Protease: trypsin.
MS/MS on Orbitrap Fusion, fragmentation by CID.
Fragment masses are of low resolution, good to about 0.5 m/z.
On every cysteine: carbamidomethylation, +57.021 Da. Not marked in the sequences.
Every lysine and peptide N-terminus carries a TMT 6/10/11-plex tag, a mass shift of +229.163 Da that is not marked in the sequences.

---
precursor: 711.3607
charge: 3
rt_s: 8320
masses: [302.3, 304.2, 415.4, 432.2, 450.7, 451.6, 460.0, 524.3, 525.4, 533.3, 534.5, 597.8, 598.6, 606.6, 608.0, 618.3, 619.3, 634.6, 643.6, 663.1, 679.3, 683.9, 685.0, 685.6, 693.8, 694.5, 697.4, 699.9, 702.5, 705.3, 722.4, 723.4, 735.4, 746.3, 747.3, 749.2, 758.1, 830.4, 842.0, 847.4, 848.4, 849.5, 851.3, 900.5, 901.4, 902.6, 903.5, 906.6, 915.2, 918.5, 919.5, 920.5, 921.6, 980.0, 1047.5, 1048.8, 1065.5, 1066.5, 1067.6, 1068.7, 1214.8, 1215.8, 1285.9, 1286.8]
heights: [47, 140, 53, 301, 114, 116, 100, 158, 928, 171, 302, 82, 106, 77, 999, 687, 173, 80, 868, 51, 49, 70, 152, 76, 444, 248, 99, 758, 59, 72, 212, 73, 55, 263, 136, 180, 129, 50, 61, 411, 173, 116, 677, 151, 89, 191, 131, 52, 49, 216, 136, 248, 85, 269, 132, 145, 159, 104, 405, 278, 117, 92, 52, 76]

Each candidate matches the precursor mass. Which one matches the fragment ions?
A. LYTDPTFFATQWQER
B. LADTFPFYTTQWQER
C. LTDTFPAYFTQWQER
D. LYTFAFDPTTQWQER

(A)

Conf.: 99%
Assigned peaks:
- y2, 304.2
- y3, 432.2
- y4, 618.3
- y5, 746.3
- y6, 847.4
- y7, 918.5
- y7++, 460.0
- y8, 1065.5
- y8++, 533.3
- b4, 722.4
- b6, 920.5
- b7, 1067.6
- b7++, 534.5
- b8, 1214.8
- b8++, 608.0
- b9, 1285.9
- b9++, 643.6
- b10++, 693.8
- b11++, 758.1
- b12++, 851.3
- b13++, 915.2
- y6-NH3, 830.4
- y7-H2O, 900.5
- y7-H2O++, 450.7
- y8-H2O, 1047.5
- y8-H2O++, 524.3
- y9-H2O++, 597.8
- b7-H2O++, 525.4
- b9-H2O++, 634.6
- b10-H2O++, 685.0
- b12-H2O++, 842.0
- y4 iso1, 619.3
- b4 iso1, 723.4
- y5 iso1, 747.3
- y6 iso1, 848.4
- y7-H2O iso1, 901.4
- y7 iso1, 919.5
- b6 iso1, 921.6
- y8 iso1, 1066.5
- b7 iso1, 1068.7
- b8 iso1, 1215.8